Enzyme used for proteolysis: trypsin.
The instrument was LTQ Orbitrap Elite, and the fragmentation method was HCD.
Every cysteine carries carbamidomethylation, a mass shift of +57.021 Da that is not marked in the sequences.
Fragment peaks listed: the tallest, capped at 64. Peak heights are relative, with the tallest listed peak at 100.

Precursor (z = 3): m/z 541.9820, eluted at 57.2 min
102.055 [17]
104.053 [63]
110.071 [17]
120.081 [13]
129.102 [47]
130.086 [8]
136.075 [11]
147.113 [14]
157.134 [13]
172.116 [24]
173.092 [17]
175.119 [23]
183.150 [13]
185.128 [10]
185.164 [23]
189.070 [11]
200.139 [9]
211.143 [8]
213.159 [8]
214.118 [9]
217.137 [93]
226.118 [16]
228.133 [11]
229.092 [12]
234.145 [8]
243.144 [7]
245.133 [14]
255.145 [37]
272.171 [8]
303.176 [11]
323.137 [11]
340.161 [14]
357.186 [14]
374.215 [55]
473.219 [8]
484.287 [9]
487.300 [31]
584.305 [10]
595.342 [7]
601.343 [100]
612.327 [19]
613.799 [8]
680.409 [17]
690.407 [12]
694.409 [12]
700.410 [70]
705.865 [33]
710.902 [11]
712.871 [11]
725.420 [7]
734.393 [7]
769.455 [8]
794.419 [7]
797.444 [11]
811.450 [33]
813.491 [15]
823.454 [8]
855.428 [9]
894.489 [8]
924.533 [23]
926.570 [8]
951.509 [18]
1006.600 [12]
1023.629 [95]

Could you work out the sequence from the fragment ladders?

Given a precursor m/z of 541.9820 and a charge of 3+, the neutral mass equals 1622.924 Da.

Starting from water plus a proton (19.018), the y series reads from the C-terminus:
y1 175.119: +156.101 = R
y2 303.176: +128.057 = Q
y3 374.215: +71.039 = A
y4 487.300: +113.085 = L/I
y5 601.343: +114.043 = N
y6 700.410: +99.067 = V
y7 813.491: +113.081 = L/I
y8 926.570: +113.079 = L/I
y9 1023.629: +97.059 = P
What is left from the last y ion to MH+: 600.30 = a gap (residues unknown)

b series, N-terminal end first, starting from the mass of a proton (1.007):
b2 245.133: +244.126 = possibly F + P, or L/I + M (order not shown)
b4 473.219: +228.086 = possibly M + P, or N + N (order not shown)
b? 811.450: +338.231 = a gap (residues unknown)
b? 924.533: +113.083 = L/I

From b 473.219, y 1023.629 and the neutral mass: 128.09 = K

Together the steps give [gap 244.126][gap 228.086]KPLLVNLAQR, with each open stretch written as its mass. I and L are not distinguished.

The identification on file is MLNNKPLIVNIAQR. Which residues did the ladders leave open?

244.126: ML, 244.125 by calculation
228.086: NN, 228.086 by calculation
Whole peptide: calculated 1622.929 Da, measured 1622.924.

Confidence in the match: 99%
Annotated peaks: 175.119 y1+; 303.176 y2+; 374.215 y3+; 487.300 y4+; 601.343 y5+; 700.410 y6+; 813.491 y7+; 926.570 y8+; 1023.629 y9+; 690.407 y12++; 245.133 b2+; 473.219 b4+; 811.450 b7+; 924.533 b8+; 725.420 b13++; 357.186 y3-NH3+; 1006.600 y9-NH3+; 794.419 b7-NH3+; 217.137 a2+; 157.134 internal-IA-CO; 183.150 internal-PL-CO; 185.128 internal-IA; 185.164 internal-IV-CO; 200.139 internal-LN-CO; 211.143 internal-PL; 213.159 internal-IV; 214.118 internal-VN; 228.133 internal-LN; 229.092 internal-NN; 243.144 internal-NK; 104.053 Imm-M